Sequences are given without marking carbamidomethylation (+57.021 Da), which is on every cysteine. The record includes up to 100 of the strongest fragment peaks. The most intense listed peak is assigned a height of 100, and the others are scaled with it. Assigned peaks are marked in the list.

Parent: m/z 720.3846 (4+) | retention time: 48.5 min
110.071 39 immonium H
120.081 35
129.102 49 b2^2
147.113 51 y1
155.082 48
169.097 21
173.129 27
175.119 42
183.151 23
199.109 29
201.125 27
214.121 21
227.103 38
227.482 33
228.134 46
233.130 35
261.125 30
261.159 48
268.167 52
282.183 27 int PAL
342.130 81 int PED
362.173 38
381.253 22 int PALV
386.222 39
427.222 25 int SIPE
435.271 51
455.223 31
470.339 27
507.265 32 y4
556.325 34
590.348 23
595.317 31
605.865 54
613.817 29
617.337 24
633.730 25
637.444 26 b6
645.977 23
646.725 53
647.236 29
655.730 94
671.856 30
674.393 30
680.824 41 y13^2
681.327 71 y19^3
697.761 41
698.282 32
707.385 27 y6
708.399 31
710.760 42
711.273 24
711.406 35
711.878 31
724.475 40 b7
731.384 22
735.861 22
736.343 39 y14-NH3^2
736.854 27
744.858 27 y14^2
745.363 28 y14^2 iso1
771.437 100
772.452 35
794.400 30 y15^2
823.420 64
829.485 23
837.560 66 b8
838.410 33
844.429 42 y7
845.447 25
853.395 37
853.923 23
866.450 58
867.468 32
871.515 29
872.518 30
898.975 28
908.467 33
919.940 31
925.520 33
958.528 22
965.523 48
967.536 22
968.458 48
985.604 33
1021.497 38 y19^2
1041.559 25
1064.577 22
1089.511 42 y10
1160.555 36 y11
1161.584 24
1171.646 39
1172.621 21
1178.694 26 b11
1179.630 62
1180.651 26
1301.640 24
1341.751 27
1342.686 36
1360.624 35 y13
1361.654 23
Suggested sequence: KKPALVSIPEDIVQAEAGGMHTVCLSK [99%]
Elemental formula: C125H212N34O39S2
Calculated monoisotopic mass: 2877.5092 Da
Error: +0.0 ppm
Intensity explained: 26%
Backbone bonds with an ion: 14 of 26
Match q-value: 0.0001
Taxon: Bos taurus
Observed mass: 2877.509 Da

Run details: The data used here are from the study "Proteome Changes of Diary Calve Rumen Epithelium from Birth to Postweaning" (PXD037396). Source species: Bos taurus. Conditions of this sample: strain: Holstein; material: rumen epithelium. The protease used was trypsin. The fragmentation method was HCD, and the measurements were made on Q Exactive HF.